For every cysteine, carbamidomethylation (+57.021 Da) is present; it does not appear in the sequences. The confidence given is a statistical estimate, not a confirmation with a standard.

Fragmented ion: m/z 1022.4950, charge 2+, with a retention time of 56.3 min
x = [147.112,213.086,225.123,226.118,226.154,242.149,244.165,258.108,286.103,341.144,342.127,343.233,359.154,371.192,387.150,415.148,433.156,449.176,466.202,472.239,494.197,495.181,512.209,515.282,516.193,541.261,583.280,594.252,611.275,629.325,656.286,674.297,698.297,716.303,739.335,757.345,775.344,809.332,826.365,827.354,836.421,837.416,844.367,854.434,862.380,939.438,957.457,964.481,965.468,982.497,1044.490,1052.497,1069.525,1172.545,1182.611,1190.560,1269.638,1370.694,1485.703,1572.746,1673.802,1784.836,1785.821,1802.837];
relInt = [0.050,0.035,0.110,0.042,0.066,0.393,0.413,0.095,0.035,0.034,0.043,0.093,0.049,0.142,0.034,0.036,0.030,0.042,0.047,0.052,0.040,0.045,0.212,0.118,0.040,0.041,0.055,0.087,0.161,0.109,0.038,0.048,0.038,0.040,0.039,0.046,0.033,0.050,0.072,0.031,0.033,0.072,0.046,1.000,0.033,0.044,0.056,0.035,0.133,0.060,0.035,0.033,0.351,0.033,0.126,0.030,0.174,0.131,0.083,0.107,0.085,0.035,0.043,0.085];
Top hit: LQETSDTSLSQPQNGDVPK - 99%
Modifications: none | Chemical formula: C84H138N24O35 | Calculated mass: 2042.9756 Da | Error: -0.1 ppm | Matched intensity: 84% | Bond coverage: 15 of 18 | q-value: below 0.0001 | Protein: ATP-dependent RNA helicase DDX18 (Ddx18, Q8K363) | Position in protein: 27-45 | Species: Mus musculus | Observed mass: 2042.975 Da | Residues whose order the peaks leave open: L1-Q2, P12-Q13, G15-D16
Peak assignments:
- 147.112: y1
- 244.165: y2
- 343.233: y3
- 515.282: y5
- 629.325: y6
- 854.434: y8
- 982.497: y9
- 1069.525: y10
- 1182.611: y11
- 1269.638: y12
- 1370.694: y13
- 1485.703: y14
- 1572.746: y15
- 1673.802: y16
- 1802.837: y17
- 242.149: b2
- 371.192: b3
- 472.239: b4
- 674.297: b6
- 775.344: b7
- 862.380: b8
- 1190.560: b11
- 226.154: y2-H2O
- 836.421: y8-H2O
- 964.481: y9-H2O
- 965.468: y9-NH3
- 1052.497: y10-NH3
- 1784.836: y17-H2O
- 1785.821: y17-NH3
- 225.123: b2-NH3
- 541.261: b5-H2O
- 656.286: b6-H2O
- 844.367: b8-H2O
- 957.457: b9-H2O
- 1044.490: b10-H2O
- 1172.545: b11-H2O
- 226.118: internal QP
- 258.108: internal QE
- 341.144: internal QET-H2O
- 359.154: internal QET
- 433.156: internal ETSD
- 512.209: internal PQNGD
- 611.275: internal PQNGDV

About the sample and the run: The sample was obtained from Mus musculus. Anti-Anks3 immunoprecipitation with Protein G magnetic beads; SDS-PAGE, 75 kDa band excised, in-gel reduction, alkylation and trypsin digestion; nanoACQUITY C18 nanoLC, Orbitrap HCD MS/MS, label-free quantitation, triplicate injections. The sample: strain: Pkd1 flox/flox; Pax8rtTA; TetOCre; material: primary kidney cell culture; extract: anti-Anks3 immunoprecipitate, 75 kDa gel band. Cleavage enzyme: trypsin. Acquired on Q Exactive Plus.